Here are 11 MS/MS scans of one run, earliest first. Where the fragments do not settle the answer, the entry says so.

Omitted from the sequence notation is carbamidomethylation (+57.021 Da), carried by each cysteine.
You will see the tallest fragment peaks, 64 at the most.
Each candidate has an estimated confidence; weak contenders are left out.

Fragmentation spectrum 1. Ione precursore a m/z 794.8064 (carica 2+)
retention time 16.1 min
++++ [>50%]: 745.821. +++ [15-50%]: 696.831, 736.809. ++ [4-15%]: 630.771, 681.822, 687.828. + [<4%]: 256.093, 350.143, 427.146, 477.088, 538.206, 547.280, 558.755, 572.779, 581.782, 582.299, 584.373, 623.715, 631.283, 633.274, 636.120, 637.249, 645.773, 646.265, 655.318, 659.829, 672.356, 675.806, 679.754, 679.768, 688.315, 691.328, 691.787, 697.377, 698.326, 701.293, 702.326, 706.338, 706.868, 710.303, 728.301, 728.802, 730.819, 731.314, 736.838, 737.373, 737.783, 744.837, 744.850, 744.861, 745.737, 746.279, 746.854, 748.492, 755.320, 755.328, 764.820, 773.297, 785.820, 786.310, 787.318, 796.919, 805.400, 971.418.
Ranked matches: {"TESGY[+79.9663]GSESS[+79.9663]LRR": "20%", "TESGY[+79.9663]GSES[+79.9663]SLRR": "20%", "TES[+79.9663]GYGSESS[+79.9663]LRR": "15%", "TES[+79.9663]GYGSES[+79.9663]SLRR": "10%", "other": "35%"}
Ions assigned (top candidate):
558.755,y9-98(2+)
630.771,y11-98(2+)
679.754,y11(2+)
698.326,y5
745.821,p-98(2+)
971.418,y8

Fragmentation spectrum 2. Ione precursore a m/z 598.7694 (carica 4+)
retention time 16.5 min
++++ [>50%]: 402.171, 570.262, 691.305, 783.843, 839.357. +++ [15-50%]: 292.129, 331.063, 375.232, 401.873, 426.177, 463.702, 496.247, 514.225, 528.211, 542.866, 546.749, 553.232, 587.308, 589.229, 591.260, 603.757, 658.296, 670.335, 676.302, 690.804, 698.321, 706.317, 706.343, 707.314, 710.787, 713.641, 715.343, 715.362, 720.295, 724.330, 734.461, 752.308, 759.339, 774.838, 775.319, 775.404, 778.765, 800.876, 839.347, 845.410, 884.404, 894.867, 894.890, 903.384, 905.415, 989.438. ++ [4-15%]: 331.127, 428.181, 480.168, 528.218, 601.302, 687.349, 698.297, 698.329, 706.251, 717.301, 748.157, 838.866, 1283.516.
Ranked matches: {"THYPAQQGEYQTHQPVY[+79.9663]HK": "60%", "THYPAQQGEY[+79.9663]QTHQPVYHK": "25%"}
Ions assigned (top candidate):
402.171,b3
570.262,b5
690.804,y10(2+)
698.329,b6
774.838,y12-18(2+)
775.319,y12-17(2+)
783.843,y12(2+)
838.866,y13-18(2+)
839.357,y13-17(2+)
903.384,y14-17(2+)

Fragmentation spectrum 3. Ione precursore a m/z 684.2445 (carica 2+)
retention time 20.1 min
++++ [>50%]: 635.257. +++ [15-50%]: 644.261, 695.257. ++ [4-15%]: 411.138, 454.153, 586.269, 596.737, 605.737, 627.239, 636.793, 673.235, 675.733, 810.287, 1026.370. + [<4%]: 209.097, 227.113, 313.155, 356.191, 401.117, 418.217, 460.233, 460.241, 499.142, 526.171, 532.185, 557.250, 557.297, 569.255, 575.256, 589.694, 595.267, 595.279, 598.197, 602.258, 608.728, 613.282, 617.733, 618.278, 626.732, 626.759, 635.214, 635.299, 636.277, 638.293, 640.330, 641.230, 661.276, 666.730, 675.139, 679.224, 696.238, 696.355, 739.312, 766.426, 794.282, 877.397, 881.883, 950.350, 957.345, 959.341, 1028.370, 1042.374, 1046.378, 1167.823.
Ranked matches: {"SRS[+79.9663]FDYNY[+79.9663]R": "90%"}
Ions assigned:
227.113,b2-17
401.117,y2-17
411.138,b3
460.233,b4-98
532.185,y3
575.256,b5-98
635.257,p-98(2+)
673.235,b5
675.733,p-17(2+)
695.257,y4
810.287,y5
950.350,b7
957.345,y6
1026.370,y7-98

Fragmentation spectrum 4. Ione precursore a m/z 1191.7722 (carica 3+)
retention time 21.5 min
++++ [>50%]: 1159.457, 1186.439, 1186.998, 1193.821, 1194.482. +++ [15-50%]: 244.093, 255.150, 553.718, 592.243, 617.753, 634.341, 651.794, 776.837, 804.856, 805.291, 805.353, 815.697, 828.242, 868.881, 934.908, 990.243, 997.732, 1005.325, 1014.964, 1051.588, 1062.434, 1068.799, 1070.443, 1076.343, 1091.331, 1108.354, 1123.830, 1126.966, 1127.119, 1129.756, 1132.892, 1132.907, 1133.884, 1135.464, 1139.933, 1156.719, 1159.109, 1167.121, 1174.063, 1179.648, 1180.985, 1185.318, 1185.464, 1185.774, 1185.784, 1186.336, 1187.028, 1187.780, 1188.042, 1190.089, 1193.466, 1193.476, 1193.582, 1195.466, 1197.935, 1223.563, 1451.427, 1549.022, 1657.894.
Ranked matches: {"EGGGDS[+79.9663]SASSPTEEEQEQGEIGACSDEGT[+79.9663]AQEGK": "10%", "EGGGDSS[+79.9663]ASSPTEEEQEQGEIGACSDEGT[+79.9663]AQEGK": "10%", "EGGGDS[+79.9663]SASSPTEEEQEQGEIGACS[+79.9663]DEGTAQEGK": "5%", "EGGGDSS[+79.9663]ASSPTEEEQEQGEIGACS[+79.9663]DEGTAQEGK": "5%", "other": "70%"}
Ions assigned (top candidate):
244.093,b3
617.753,y12-98(2+)
828.242,b9
1129.756,y32(3+)
1159.109,p-98(3+)
1185.774,p-18(3+)

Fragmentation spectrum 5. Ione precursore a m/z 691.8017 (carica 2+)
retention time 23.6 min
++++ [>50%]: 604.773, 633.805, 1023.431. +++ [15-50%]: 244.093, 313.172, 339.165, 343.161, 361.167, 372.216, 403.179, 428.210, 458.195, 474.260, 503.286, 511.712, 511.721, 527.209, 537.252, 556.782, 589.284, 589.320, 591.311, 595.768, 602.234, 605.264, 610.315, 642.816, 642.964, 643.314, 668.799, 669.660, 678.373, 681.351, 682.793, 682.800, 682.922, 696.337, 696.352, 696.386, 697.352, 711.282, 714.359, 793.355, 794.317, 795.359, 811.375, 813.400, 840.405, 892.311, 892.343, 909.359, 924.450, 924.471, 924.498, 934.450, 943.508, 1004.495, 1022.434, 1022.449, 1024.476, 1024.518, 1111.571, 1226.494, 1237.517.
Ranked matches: {"SSSVLDSS[+79.9663]LDHR": "65%", "SSSVLDS[+79.9663]SLDHR": "25%"}
Ions assigned (top candidate):
244.093,b3-18
343.161,b4-18
361.167,b4
474.260,b5
511.721,y8(2+)
589.284,b6
595.768,y10-18(2+)
604.773,y10(2+)
642.816,p-98(2+)
643.314,p-98(2+) isotope
682.793,p-18(2+)
696.337,y6-98
794.317,y6
811.375,y7-98
892.311,y7-17
909.359,y7
924.450,y8-98
1022.434,y8

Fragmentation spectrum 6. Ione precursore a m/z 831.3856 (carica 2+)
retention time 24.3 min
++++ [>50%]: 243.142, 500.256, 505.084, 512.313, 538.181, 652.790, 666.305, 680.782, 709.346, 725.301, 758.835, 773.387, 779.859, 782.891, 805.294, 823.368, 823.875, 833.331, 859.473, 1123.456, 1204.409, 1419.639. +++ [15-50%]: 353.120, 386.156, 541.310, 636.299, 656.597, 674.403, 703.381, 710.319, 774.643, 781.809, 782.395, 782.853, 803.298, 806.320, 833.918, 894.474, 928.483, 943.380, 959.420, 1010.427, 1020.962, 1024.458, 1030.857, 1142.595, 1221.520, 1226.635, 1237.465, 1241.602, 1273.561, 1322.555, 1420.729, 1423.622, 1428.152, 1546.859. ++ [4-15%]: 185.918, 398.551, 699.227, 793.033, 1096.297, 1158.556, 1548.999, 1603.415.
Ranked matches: {"NKPTVYGVSPNY[+79.9663]DK": "60%", "NKPTVYGVS[+79.9663]PNYDK": "25%"}
Ions assigned (top candidate):
243.142,b2
652.790,y11-18(2+)
699.227,y5-17
703.381,b6
710.319,y12(2+)
782.395,p-98(2+)
803.298,y6
859.473,b8
928.483,b9-18
1221.520,y10
1322.555,y11
1419.639,y12

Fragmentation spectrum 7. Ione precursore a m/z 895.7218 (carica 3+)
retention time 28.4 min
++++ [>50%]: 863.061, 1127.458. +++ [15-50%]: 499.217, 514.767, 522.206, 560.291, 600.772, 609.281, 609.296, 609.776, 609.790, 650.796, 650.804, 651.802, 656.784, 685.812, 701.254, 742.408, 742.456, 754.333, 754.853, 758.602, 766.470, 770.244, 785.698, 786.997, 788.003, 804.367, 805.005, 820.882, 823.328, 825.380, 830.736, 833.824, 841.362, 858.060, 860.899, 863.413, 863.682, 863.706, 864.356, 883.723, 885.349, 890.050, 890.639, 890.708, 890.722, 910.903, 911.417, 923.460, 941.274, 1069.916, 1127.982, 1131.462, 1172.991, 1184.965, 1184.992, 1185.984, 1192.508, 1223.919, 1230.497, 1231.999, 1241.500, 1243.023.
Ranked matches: {"LLNSTNREDEDT[+79.9663]PPNS[+79.9663]PNVDLGK": "45%", "LLNS[+79.9663]TNREDEDTPPNS[+79.9663]PNVDLGK": "35%", "LLNST[+79.9663]NREDEDTPPNS[+79.9663]PNVDLGK": "10%"}
Ions assigned (top candidate):
560.291,y11-98(2+)
600.772,y11-17(2+)
609.281,y11(2+)
650.804,y12-98(2+)
685.812,b12-98(2+)
742.408,y7
823.328,b14-17(2+)
863.061,p-98(3+)
890.050,p-17(3+)
1069.916,y18-18(2+)
1127.458,b19(2+)
1184.965,b20(2+)
1192.508,b21-98(2+)
1241.500,b21(2+)

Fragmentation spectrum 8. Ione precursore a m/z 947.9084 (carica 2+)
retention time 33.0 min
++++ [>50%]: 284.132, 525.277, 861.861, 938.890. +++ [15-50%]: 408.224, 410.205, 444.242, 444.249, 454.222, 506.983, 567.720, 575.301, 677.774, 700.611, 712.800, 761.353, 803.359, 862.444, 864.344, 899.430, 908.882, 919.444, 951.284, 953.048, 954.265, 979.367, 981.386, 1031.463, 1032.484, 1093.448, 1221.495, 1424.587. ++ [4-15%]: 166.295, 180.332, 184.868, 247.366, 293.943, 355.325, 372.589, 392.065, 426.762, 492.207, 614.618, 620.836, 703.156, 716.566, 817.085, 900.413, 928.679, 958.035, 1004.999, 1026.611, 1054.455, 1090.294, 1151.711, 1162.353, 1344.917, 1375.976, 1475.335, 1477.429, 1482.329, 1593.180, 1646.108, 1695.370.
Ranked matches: {"ATEGIAMEIDY[+79.9663]ASCKR": "90%"}
Ions assigned:
803.359,b8
861.861,y14(2+)
864.344,y6
938.890,p-18(2+)
979.367,y7
1031.463,b10
1221.495,y9

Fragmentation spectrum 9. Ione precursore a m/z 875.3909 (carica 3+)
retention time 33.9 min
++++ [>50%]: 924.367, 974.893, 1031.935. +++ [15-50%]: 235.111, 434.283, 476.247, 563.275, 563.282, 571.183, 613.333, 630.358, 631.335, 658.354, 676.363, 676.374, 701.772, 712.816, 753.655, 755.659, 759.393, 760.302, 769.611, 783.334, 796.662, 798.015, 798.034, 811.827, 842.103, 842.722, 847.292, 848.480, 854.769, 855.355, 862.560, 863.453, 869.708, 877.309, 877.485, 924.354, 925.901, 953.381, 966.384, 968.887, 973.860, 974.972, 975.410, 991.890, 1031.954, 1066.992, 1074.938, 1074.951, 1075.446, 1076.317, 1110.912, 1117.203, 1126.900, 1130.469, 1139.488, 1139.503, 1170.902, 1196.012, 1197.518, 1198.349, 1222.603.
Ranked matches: {"AYLQSITPQGYSDSEERES[+79.9663]MPR": "40%", "AYLQSITPQGYS[+79.9663]DSEERESMPR": "20%", "AYLQSITPQGYSDS[+79.9663]EERESMPR": "15%", "AYLQSITPQGY[+79.9663]SDSEERESMPR": "15%"}
Ions assigned (top candidate):
235.111,b2
476.247,b4
563.282,b5
658.354,b6-18
676.363,b6
701.772,y11(2+)
759.393,b7-18
811.827,y13(2+)
842.722,p-98(3+)
855.355,y6
869.708,p-17(3+)
924.367,y15(2+)
925.901,y16-98(2+)
966.384,y7-18
974.893,y16(2+)
1074.951,y18(2+)
1075.446,y18(2+) isotope
1130.469,y19-17(2+)
1222.603,b11

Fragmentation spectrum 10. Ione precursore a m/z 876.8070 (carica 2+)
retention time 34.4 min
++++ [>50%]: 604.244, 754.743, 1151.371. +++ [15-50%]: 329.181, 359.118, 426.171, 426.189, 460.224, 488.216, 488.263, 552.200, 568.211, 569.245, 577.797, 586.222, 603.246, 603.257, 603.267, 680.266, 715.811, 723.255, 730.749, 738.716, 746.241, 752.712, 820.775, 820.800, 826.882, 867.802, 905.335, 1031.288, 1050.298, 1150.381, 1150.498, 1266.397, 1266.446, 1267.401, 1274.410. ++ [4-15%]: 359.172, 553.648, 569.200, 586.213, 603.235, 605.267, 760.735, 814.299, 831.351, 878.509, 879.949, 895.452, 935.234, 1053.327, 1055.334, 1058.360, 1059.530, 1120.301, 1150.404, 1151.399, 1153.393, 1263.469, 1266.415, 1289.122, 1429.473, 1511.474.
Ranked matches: {"LMNEDPMY[+79.9663]SMY[+79.9663]AK": "50%", "LMNEDPMY[+79.9663]S[+79.9663]MYAK": "30%", "LMNEDPMYS[+79.9663]MY[+79.9663]AK": "15%"}
Ions assigned (top candidate):
359.118,internal NED
359.172,b3
460.224,a4
488.216,b4
586.222,b5-17
603.246,b5
746.241,y11-17(2+)
754.743,y11(2+)
814.299,b7-17
831.351,b7
867.802,p-18(2+)
1053.327,y7
1150.381,y8
1274.410,b10-18

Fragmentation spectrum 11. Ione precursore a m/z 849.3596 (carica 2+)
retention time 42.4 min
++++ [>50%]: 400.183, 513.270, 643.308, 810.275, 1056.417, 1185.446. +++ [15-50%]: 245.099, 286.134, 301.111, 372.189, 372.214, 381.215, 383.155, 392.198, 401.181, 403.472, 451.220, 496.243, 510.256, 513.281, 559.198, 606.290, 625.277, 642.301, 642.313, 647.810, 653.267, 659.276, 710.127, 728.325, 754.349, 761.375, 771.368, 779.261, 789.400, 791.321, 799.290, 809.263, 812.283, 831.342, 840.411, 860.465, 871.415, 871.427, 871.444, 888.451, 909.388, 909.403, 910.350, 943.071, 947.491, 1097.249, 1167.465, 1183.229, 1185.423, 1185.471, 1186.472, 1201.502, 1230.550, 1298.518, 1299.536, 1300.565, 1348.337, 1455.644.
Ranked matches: {"NEGVIEFVSY[+79.9663]SDMK": "90%"}
Ions assigned:
301.111,b3
372.189,a4
383.155,b4-17
400.183,b4
496.243,b5-17
513.270,b5
625.277,b6-17
642.313,b6
771.368,b7-18
810.275,y6
871.415,b8-17
888.451,b8
1056.417,y8
1167.465,y9-18
1185.446,y9
1201.502,b10-17
1298.518,y10

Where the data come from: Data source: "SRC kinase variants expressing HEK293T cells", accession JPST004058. Sample species: Homo sapiens. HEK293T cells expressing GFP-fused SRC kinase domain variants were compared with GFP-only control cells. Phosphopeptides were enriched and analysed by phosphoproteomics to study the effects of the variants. Conditions of this sample: strain: HEK293T; material: cell lysate; extract: TiO2 phosphopeptide enrichment. The protease here was trypsin.